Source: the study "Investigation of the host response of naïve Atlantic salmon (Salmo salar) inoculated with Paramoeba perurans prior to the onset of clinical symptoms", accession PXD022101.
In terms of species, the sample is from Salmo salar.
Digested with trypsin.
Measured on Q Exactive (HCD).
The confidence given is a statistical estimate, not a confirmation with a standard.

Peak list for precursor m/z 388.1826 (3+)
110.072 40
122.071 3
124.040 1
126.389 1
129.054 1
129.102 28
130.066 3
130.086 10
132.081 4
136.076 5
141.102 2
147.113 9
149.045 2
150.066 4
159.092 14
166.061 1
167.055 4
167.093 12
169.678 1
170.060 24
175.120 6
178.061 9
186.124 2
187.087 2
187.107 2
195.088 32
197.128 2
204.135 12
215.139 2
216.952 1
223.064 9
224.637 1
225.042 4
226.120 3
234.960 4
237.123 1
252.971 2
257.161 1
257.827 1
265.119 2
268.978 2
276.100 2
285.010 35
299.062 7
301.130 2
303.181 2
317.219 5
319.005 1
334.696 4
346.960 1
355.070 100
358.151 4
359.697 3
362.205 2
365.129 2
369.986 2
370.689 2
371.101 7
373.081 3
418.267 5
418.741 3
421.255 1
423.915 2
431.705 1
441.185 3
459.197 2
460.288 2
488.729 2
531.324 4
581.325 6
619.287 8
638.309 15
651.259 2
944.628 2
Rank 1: WNDKPC(cam)SQK
Probability correct: 0.90
Elemental formula: C49H75N15O16S
Cleavages seen: 5 of 8
Protein's organism: Salmo salar
Precursor neutral mass: 1161.526 Da
Peak labels:
129.10 y1-H2O
159.09 immonium W
130.09 y1-NH3
147.11 y1
619.29 y5
488.73 y8++
301.13 b2
362.21 y3
257.16 y2-H2O
431.71 y7++
Another precursor seems to contribute: GHYTIGK/2 at m/z 388.21, with b2 195.09, y2 204.14, y3 317.22, b3 358.15, y4 418.27, b4 459.20, y5 581.33